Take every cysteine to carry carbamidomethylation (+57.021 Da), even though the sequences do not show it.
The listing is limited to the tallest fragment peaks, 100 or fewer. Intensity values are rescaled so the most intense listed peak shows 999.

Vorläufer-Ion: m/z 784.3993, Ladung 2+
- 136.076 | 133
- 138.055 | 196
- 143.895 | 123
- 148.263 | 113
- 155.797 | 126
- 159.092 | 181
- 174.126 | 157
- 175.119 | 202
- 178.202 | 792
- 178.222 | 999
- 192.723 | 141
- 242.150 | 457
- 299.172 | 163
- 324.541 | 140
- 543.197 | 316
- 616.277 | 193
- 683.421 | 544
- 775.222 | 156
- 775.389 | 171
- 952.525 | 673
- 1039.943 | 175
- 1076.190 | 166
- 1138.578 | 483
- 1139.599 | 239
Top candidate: M[Oxidation]GPKGEPGDPANLLR
Assignment confidence: 0.90
Competing matches: none in contention
Modifications: oxidation on M1
Formula: C66H110N20O22S
Calculated monoisotopic mass: 1566.7824 Da
Cleavages seen: 4 of 14
Observed mass: 1566.784 Da
Residues whose order the peaks leave open: M1-K4, G5-E6, P7-D9, P10-L14
Ion assignments: 175.119 is y1; 299.172 is internal ANL; 616.277 is b6; 683.421 is y6; 775.389 is precursor-H2O^2; 952.525 is y9; 1138.578 is y11

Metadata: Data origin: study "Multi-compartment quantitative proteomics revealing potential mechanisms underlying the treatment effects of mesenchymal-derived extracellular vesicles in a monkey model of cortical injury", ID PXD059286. The analysed material came from Macaca mulatta. Sample details: material: depleted plasma; health: cortical injury of primary motor cortex; time: 14 days after injury (before second infusion). Protein cleavage by trypsin. Recorded with HCD fragmentation (instrument: Orbitrap Fusion Lumos).